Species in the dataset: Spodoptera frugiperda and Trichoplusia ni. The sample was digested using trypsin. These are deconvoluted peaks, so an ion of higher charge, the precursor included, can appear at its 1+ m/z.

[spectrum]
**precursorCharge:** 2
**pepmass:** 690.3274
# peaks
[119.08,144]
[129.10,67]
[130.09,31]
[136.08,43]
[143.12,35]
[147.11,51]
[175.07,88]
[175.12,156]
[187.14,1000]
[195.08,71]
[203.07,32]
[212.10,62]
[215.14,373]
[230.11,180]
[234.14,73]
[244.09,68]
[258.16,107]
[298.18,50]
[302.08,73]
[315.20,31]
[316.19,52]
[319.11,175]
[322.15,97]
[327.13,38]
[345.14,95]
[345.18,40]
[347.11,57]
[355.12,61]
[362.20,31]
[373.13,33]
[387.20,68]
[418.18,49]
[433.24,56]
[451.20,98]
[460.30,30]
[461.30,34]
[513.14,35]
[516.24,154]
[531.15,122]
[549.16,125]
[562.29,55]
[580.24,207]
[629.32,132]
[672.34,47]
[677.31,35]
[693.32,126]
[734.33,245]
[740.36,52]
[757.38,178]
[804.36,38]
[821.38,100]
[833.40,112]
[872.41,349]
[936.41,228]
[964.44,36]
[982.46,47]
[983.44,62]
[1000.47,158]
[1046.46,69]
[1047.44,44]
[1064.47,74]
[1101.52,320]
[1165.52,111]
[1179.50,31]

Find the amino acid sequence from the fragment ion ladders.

The precursor appears at m/z 690.3274 with charge 2+; its neutral mass is 1378.640 Da.

For the y series, read from the C-terminus and start from water plus a proton (19.018):
y1 175.12: +156.10 = R
y2 322.15: +147.03 = M(+15.99)
y3 451.20: +129.05 = E
y4 580.24: +129.04 = E
y5 693.32: +113.08 = L/I
y6 821.38: +128.06 = Q
y7 936.41: +115.03 = D
y8 1064.47: +128.06 = Q
y9 1165.52: +101.05 = T
Difference between MH+ and the last y ion: 214.13 = maybe L/I + T; order not shown

b fragments, read from the N-terminus, starting with one proton (1.007):
b2 215.14: +214.13 = maybe L/I + T; order not shown
b3 316.19: +101.05 = T

These singly charged ions give only part of the sequence: {214.13}TQDQLEEM[Oxidation]R. L stands for leucine or isoleucine, which have the same mass.

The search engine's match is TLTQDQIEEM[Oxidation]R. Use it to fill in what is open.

- TL: calculated 214.132, observed 214.13
Total: 1378.640 Da calculated, 1378.640 Da from the precursor.

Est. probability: 99%
Fragment annotation:
- y1, 175.12
- a2, 187.14
- internal TQ-H2O, 212.10
- b2, 215.14
- internal TQ, 230.11
- internal QD, 244.09
- y2-CH4SO, 258.16
- b3-H2O, 298.18
- b3, 316.19
- y2, 322.15
- internal TQD-H2O, 327.13
- internal TQD, 345.14
- y3-CH4SO, 387.20
- y3, 451.20
- y4-CH4SO, 516.24
- y4, 580.24
- y5-CH4SO, 629.32
- y5, 693.32
- y6-CH4SO, 757.38
- y6-NH3, 804.36
- y6, 821.38
- y7-CH4SO, 872.41
- y7, 936.41
- y8-CH4SO, 1000.47
- y8-H2O, 1046.46
- y8-NH3, 1047.44
- y8, 1064.47
- y9-CH4SO, 1101.52
- y9, 1165.52